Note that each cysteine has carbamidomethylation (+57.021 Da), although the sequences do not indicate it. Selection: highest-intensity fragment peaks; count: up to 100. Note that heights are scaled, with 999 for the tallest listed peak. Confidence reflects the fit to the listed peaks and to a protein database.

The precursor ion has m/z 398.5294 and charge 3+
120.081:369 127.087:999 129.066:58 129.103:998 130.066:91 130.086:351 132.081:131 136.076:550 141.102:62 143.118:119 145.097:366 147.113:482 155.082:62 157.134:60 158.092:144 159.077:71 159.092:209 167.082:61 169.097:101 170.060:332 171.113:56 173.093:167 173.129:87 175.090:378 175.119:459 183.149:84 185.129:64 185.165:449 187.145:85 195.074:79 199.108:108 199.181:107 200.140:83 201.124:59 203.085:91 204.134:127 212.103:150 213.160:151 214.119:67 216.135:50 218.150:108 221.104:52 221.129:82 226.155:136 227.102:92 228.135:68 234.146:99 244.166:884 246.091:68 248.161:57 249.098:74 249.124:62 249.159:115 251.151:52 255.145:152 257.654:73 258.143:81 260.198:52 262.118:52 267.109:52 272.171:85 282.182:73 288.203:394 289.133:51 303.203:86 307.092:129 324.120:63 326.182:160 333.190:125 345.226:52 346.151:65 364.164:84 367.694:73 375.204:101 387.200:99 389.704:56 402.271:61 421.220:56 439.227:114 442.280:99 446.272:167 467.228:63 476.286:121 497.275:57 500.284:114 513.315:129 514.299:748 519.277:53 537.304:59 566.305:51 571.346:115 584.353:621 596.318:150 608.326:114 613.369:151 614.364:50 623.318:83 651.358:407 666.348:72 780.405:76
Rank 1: unassigned

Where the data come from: The enzyme used for digestion was trypsin. Peptides were fragmented with HCD and the spectra were recorded on Q Exactive.